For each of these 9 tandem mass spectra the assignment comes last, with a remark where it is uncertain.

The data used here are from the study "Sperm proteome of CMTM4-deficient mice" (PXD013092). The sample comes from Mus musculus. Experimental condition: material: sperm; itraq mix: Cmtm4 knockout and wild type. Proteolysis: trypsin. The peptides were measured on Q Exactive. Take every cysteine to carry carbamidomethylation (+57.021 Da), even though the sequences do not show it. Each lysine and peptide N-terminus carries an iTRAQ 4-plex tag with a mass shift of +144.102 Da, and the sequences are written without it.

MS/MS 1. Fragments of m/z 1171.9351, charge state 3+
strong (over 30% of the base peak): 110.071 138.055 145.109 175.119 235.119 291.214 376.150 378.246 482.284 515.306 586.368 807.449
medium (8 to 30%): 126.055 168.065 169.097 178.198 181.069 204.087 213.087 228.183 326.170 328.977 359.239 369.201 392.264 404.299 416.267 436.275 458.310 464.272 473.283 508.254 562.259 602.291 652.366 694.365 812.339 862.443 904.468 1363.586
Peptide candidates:
1) HSLPDLPYDYGALEPHINAQIMQLHHSK with an M+1 precursor | 0.70
2) HSLPDLPYDYGALEPHIN[+0.9840]AQIMQLHHSK | 0.10
3) HSLPDLPYDYGALEPHINAQ[+0.9840]IMQLHHSK | 0.05
4) HSLPDLPYDYGALEPHINAQIMQ[+0.9840]LHHSK | 0.05
Either deamidation, or the instrument picked a heavier isotope.
Fragment ions, assuming the first:
- 110.071: immonium H
- 145.109: intact tag
- 291.214: y1
- 326.170: internal LPD
- 369.201: b2
- 376.150: internal PYD
- 378.246: y2
- 464.272: b3-H2O
- 482.284: b3
- 515.306: y3
- 652.366: y4
- 694.365: b5
- 807.449: b6

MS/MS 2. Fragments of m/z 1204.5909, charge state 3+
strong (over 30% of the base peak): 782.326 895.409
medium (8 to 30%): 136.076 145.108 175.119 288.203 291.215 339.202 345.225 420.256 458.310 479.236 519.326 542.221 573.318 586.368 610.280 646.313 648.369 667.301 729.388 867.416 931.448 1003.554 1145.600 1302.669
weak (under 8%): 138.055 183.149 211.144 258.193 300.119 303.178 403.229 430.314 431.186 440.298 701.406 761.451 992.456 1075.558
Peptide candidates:
1) GYNMGDIPIQISGTNYYLYPSDGGQIEVEK with an M+2 precursor | 0.45
2) GYNMGDIPIQISGTN[+0.9840]YYLYPSDGGQIEVEK with an M+1 precursor | 0.35
3) GYNMGDIPIQ[+0.9840]ISGTNYYLYPSDGGQIEVEK with an M+1 precursor | 0.05
Either deamidation, or the instrument picked a heavier isotope.
Fragment ions, assuming the first:
- 136.076: immonium Y
- 145.108: intact tag
- 183.149: internal IP-CO
- 211.144: internal IP
- 291.215: y1
- 300.119: internal PSD
- 339.202: internal PIQ
- 403.229: y2-NH3
- 420.256: y2
- 479.236: b3
- 519.326: y3
- 542.221: internal TNYY
- 610.280: b4
- 648.369: y4
- 667.301: b5
- 761.451: y5
- 782.326: b6
- 867.416: a7
- 895.409: b7
- 992.456: b8
- 1003.554: y8
- 1302.669: y11

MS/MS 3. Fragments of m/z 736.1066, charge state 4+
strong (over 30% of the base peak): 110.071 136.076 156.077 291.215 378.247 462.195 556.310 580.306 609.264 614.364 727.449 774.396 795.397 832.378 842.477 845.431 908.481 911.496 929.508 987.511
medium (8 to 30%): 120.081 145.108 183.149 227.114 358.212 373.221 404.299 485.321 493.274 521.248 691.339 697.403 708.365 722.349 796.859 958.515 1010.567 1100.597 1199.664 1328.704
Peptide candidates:
1) SDDFLLGNHGYDNALAEMHPIFLAH | 0.90
Fragment ions:
- 110.071: immonium H
- 120.081: immonium F
- 136.076: immonium Y
- 145.108: intact tag
- 156.077: y1
- 227.114: y2
- 358.212: internal PIF
- 462.195: b3
- 609.264: b4
- 697.403: y6
- 722.349: b5
- 796.859: b13^2
- 832.378: b14^2

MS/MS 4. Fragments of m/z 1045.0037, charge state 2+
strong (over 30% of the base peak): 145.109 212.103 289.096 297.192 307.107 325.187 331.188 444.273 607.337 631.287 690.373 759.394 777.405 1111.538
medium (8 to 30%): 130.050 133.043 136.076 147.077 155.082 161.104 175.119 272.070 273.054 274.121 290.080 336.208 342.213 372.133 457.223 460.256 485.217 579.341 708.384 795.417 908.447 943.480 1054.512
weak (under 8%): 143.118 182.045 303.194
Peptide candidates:
1) WLYTSMQGIAYPGGICQ | 0.99
Fragment ions:
- 130.050: y1-NH3
- 133.043: immonium C(cam)
- 136.076: immonium Y
- 145.109: intact tag
- 147.077: y1
- 155.082: internal PG
- 212.103: internal PGG
- 274.121: internal IC
- 289.096: y2-H2O
- 290.080: y2-NH3
- 303.194: a1
- 307.107: y2
- 325.187: internal PGGI
- 331.188: b1
- 444.273: b2
- 485.217: internal PGGIC
- 579.341: a3
- 607.337: b3
- 631.287: y6
- 690.373: b4-H2O
- 708.384: b4
- 777.405: b5-H2O
- 795.417: b5
- 908.447: b6-H2O
- 1054.512: b7
- 1111.538: b8

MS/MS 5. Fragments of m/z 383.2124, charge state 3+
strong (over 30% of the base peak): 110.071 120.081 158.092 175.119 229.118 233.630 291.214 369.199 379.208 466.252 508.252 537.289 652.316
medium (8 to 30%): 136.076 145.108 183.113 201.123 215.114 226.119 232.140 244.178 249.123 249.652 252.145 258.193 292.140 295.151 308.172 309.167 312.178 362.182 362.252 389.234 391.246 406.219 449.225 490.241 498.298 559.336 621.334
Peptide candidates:
1) LMHLEFGR with an M+1 precursor | 0.99
Fragment ions:
- 110.071: immonium H
- 120.081: immonium F
- 145.108: intact tag
- 158.092: y1-NH3
- 175.119: y1
- 215.114: y2-NH3
- 232.140: y2
- 258.193: b1
- 362.182: y3-NH3
- 379.208: y3
- 389.234: b2
- 490.241: y4-H2O
- 498.298: a3
- 508.252: y4
- 621.334: y5

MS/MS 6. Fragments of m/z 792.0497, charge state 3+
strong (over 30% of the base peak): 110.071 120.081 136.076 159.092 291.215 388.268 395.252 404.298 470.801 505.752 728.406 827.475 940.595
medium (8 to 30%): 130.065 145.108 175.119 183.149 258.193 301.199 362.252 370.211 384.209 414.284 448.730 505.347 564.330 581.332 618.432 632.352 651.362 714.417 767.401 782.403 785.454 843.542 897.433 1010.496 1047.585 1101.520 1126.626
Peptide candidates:
1) IHWWENVYGFDMSCIK with an M+1 precursor | 0.99
Fragment ions:
- 110.071: immonium H
- 120.081: immonium F
- 136.076: immonium Y
- 145.108: intact tag
- 159.092: immonium W
- 258.193: b1
- 291.215: y1
- 384.209: b4^2
- 395.252: b2
- 404.298: y2
- 448.730: b5^2
- 505.752: b6^2
- 564.330: y3
- 581.332: b3
- 651.362: y4
- 782.403: y5
- 897.433: y6
- 1010.496: b6
- 1101.520: y8

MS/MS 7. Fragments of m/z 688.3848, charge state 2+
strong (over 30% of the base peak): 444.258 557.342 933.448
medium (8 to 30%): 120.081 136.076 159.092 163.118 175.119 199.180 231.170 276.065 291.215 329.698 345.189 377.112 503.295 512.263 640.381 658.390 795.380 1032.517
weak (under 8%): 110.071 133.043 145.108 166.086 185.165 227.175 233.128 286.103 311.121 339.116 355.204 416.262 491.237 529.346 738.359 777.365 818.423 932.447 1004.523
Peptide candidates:
1) AEVITCDVLLV | 0.99
Fragment ions:
- 133.043: immonium C(cam)
- 145.108: intact tag
- 199.180: internal LL-CO
- 227.175: internal LL
- 231.170: y2
- 276.065: internal CD
- 345.189: b2
- 377.112: internal TCD
- 416.262: a3
- 444.258: b3
- 529.346: a4
- 557.342: b4
- 640.381: b5-H2O
- 658.390: b5
- 818.423: b6
- 933.448: b7
- 1004.523: a8
- 1032.517: b8

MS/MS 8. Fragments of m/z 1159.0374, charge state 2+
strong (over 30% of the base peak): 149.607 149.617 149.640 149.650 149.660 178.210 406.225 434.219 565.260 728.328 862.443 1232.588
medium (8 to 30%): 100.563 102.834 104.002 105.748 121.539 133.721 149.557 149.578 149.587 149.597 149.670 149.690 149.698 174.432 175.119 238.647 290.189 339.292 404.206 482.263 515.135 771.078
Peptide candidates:
1) ASMMYLEN[+0.9840]GTPDTAAMALER | 0.85
Fragment ions:
- 175.119: y1
- 406.225: a3
- 434.219: b3
- 565.260: b4
- 728.328: b5
- 862.443: y8
- 1232.588: y12

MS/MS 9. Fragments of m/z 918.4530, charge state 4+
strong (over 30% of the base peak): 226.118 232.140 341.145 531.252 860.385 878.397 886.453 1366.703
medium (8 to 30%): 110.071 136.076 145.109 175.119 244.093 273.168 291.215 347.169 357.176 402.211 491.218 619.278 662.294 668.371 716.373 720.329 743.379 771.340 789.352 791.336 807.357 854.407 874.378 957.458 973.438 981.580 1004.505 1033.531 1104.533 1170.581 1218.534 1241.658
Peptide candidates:
1) SN[+0.9840]GTNTSAPQDIYAVNGIAFHPVHGTLATVGSDGR with an M+1 precursor | 0.70
2) SNGTN[+0.9840]TSAPQDIYAVNGIAFHPVHGTLATVGSDGR with an M+1 precursor | 0.15
Fragment ions, assuming the first:
- 110.071: immonium H
- 136.076: immonium Y
- 145.109: intact tag
- 175.119: y1
- 226.118: internal PQ
- 232.140: b1
- 244.093: internal QD
- 341.145: internal PQD
- 347.169: b2
- 357.176: internal QDI
- 491.218: y5
- 619.278: b5
- 720.329: b6
- 743.379: y15-H2O^2
- 789.352: b7-H2O
- 807.357: b7
- 860.385: b8-H2O
- 878.397: b8
- 1033.531: y11
- 1170.581: y12
- 1218.534: b11
- 1366.703: y14